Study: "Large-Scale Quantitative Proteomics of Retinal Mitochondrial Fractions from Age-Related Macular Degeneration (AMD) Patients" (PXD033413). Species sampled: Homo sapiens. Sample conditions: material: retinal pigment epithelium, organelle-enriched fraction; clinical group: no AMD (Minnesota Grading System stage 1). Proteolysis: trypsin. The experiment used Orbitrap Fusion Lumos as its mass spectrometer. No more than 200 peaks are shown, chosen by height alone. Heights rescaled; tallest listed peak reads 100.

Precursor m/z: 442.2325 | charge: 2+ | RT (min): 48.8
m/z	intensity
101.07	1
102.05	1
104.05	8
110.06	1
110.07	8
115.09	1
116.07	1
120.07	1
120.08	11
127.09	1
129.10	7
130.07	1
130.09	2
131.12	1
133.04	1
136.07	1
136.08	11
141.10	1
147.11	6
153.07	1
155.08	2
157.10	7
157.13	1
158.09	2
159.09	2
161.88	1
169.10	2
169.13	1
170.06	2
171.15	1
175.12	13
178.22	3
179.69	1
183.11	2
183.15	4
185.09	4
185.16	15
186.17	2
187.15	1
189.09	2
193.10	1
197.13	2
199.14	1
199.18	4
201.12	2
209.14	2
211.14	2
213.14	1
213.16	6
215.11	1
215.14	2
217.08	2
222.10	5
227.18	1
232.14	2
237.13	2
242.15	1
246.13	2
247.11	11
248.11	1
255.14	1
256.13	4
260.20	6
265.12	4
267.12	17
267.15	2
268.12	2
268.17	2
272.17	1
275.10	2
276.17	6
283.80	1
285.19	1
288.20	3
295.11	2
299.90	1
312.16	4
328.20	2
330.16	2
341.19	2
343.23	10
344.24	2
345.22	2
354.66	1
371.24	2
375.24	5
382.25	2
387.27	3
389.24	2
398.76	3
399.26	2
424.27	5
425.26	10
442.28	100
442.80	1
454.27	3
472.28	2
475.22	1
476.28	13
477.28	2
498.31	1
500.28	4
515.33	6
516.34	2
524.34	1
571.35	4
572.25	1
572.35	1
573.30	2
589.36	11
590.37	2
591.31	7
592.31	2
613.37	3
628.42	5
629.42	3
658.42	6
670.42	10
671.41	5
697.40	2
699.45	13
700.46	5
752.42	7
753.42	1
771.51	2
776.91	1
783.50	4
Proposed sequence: MYISELK
Confidence in the match: 0.99
Other contenders: n/a
Precursor mass error: -1.9 ppm | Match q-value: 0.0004 | Protein: Microtubule-actin cross-linking factor 1, isoforms 1/2/3/4/5 (MACF1, Q9UPN3) | Residues: 1048-1054 | Precursor neutral mass: 882.450 Da | Residues whose order the peaks leave open: none
Ions assigned:
immonium E: 102.05
immonium M: 104.05
y1-H2O: 129.10
y1-NH3: 130.09
immonium Y: 136.08
y1: 147.11
y2: 260.20
a2: 267.12
a2 13C: 268.12
b2: 295.11
internal ISE-H2O: 312.16
internal ISE: 330.16
y3: 389.24
y4: 476.28
y4 13C: 477.28
y5-H2O: 571.35
y5-H2O 13C: 572.35
y5: 589.36
y6: 752.42
y6 13C: 753.42